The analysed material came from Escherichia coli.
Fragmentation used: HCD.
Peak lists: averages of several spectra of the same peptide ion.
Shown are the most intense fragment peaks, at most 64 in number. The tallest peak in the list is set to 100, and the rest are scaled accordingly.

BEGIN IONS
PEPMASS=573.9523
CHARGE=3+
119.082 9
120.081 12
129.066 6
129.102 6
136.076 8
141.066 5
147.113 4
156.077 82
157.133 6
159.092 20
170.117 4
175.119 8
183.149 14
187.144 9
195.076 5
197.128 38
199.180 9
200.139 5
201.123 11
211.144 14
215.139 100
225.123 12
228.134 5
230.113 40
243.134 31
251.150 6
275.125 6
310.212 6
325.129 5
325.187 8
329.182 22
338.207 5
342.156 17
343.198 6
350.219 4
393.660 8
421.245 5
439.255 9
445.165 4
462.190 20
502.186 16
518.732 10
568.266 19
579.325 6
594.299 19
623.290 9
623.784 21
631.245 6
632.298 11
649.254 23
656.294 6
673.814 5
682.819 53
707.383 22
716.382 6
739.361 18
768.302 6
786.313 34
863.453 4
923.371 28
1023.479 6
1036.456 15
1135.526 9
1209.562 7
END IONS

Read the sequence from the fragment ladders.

Precursor m/z = 573.9523, charge = 3+, neutral mass = 1718.835 Da.

y ladder as read from the C-terminus, with water plus a proton (19.018) as the base:
y1 156.077: +137.059 = H
y2 342.156: +186.079 = W
y ion 502.186: +160.030 = possibly C + G
y ion 649.254: +147.068 = F
y ion 786.313: +137.059 = H
y ion 923.371: +137.058 = H
y ion 1036.456: +113.085 = L/I
y ion 1135.526: +99.070 = V
The last y ion falls 584.32 short of MH+, which corresponds to residues not identified by this step

Combined: (584.32 Da)VLHHF(160.030 Da)WH. These steps give only the mass of each gap. Each L may be isoleucine.

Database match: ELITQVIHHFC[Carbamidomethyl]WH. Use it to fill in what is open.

ELITQ weighs 584.317, for the gap of 584.32.
C[Carbamidomethyl] weighs 160.031, for the gap of 160.030.
Total: 1718.835 Da calculated, 1718.835 Da from the precursor.

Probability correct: 99%
Ion assignments:
  120.081 Imm-F
  156.077 y1
  159.092 Imm-W
  200.139 int(QV-CO)
  215.139 a2
  225.123 b2-H2O
  228.134 int(QV)
  230.113 int(TQ)
  243.134 b2
  251.150 int(IH)
  275.125 int(HH)
  325.129 y4^2+
  325.187 int(ITQ-H2O)
  329.182 int(TQV)
  338.207 b3-H2O
  342.156 y2
  343.198 int(ITQ)
  350.219 int(VIH)
  393.660 y5^2+
  439.255 b4-H2O
  445.165 int(HFC[Carbamidomethyl])
  462.190 y6^2+
  502.186 y3
  518.732 y7^2+
  568.266 y8^2+
  623.784 y9-NH3^2+
  631.245 y4-H2O
  632.298 y9^2+
  649.254 y4
  673.814 y10-H2O^2+
  682.819 y10^2+
  739.361 y11^2+
  786.313 y5
  923.371 y6
  1036.456 y7
  1135.526 y8